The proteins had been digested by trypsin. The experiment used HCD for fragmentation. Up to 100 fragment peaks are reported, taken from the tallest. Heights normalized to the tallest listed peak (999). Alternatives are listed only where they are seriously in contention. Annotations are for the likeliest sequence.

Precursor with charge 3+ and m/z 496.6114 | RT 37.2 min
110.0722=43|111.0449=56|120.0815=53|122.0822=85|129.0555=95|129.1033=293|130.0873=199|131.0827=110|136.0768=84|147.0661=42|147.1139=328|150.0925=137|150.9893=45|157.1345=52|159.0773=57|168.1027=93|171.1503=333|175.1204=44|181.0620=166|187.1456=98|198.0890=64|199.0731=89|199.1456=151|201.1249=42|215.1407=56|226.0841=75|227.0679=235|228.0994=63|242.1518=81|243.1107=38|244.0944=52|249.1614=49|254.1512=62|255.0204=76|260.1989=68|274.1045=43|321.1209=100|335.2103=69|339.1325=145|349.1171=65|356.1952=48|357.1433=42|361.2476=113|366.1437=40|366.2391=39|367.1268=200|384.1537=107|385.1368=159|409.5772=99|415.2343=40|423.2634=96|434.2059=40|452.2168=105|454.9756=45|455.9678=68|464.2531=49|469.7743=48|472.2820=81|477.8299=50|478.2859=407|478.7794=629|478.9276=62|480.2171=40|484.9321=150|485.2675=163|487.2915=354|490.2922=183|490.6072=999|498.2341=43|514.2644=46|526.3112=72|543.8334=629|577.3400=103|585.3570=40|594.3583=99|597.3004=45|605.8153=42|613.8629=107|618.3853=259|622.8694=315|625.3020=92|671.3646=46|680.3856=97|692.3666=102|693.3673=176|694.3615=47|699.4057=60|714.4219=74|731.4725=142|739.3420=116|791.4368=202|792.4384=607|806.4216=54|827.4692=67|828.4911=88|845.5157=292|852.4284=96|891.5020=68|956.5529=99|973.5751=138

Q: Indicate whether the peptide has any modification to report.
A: The answer is no.

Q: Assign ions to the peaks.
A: 147.1139 y1, 260.1989 y2, 361.2476 y3, 490.2922 y4, 618.3853 y5, 731.4725 y6, 366.2391 y6^2+, 845.5157 y7, 423.2634 y7^2+, 973.5751 y8, 487.2915 y8^2+, 543.8334 y9^2+, 594.3583 y10^2+, 622.8694 y11^2+, 680.3856 y12^2+, 244.0944 b2, 671.3646 b12^2+, 129.1033 y1-18, 130.0873 y1-17, 472.2820 y4-18, 828.4911 y7-17, 956.5529 y8-17, 478.2859 y8-18^2+, 478.7794 y8-17^2+, 585.3570 y10-18^2+, 613.8629 y11-18^2+, 226.0841 b2-18, 227.0679 b2-17, 384.1537 b4-18, 385.1368 b4-17, 625.3020 b6-18, 739.3420 b7-18, 852.4284 b8-18, 605.8153 b11-18^2+, 490.6072 p-18^3+, 131.0827 GT-28 internal, 159.0773 GT internal, 187.1456 TI-28 internal, 215.1407 TI internal, 242.1518 IQ internal, 243.1107 QN internal, 274.1045 DGT internal, 356.1952 IQN internal

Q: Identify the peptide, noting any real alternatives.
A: QDGTIQNLKETLK
Probability: 0.99
Next best: none close

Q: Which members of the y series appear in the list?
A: y1, y2, y3, y4, y5, y6, y7, y8, y9, y10, y11 and y12.